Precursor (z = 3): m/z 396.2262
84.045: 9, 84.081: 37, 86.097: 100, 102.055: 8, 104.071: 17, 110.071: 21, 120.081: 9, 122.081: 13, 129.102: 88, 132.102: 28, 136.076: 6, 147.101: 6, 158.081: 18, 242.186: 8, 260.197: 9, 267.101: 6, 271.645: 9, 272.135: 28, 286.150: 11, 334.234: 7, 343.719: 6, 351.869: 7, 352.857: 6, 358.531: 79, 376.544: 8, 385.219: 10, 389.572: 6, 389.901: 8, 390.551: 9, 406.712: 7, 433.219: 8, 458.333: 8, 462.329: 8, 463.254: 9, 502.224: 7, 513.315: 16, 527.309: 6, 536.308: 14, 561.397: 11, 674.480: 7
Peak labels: y1 = 132.102; b2 = 286.150; b4 = 502.224; prec-17(3+) = 390.551; imm E-18 = 84.045; imm L/I = 86.097; imm E = 102.055
Rank 1: RESERQLRL
Confidence: 0.90
Could also be: none close
Modified residues: none
Elemental formula: C48H87N19O16
Theoretical neutral mass: 1185.6578 Da
Intensity explained: 25%
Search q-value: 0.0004
Source protein: Phosphatidylinositol 3,4,5-trisphosphate-dependent Rac exchanger 1 protein (PREX1, Q8TCU6)
Taxon: Homo sapiens

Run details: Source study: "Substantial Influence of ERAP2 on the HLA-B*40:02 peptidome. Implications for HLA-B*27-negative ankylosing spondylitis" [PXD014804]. Sample organism: Homo sapiens. Sample details: strain: HMy2.C1R transfected with HLA-B*40:02; material: B lymphoblastoid cells; extract: HLA class I-bound peptides (W6/32 immunoaffinity, acid elution). Proteolytic digestion was not part of the sample preparation. The fragmentation method was HCD, and the measurements were made on Q Exactive.